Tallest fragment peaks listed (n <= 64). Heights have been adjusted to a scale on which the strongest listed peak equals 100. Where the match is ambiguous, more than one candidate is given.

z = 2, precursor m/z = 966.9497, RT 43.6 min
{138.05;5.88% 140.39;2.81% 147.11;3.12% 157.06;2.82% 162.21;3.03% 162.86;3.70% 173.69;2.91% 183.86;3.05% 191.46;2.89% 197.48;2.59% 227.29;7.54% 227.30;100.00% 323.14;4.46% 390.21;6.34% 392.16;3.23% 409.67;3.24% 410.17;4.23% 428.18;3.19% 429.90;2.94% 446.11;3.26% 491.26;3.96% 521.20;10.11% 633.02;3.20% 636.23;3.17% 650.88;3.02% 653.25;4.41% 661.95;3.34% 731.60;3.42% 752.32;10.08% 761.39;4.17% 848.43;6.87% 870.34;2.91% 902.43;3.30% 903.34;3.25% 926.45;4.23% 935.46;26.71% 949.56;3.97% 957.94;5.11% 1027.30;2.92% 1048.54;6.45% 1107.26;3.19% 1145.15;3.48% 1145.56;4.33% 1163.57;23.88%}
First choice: EPNSENVDISSGGGVTGWK
Assignment confidence: very high
Molecular formula: C81H125N23O32 | Precursor mass error: -0.6 ppm | Bonds covered: 10 of 18 | Protein match: Ras-related protein Rab-10 (RAB10, P61026) | Location: 178-196 | Measured neutral mass: 1931.885 Da | Residues whose order the peaks leave open: P2-S4, E5-V7, G12-V15, G17-W18
What each peak is: y1+ (147.11), y3+ (390.21), y4+ (491.26), y8+ (761.39), y9+ (848.43), y10+ (935.46), y11+ (1048.54), y12+ (1163.57), y18++ (902.43), b4+ (428.18), y12-H2O+ (1145.56), b3-H2O+ (323.14), b4-H2O+ (410.17), b6-H2O+ (653.25), b7-H2O+ (752.32), parent-H2O++ (957.94)

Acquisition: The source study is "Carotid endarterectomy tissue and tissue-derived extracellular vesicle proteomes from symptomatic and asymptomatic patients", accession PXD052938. Organism: Homo sapiens. Digested with trypsin. Instrument and fragmentation method: Orbitrap Exploris 480, HCD.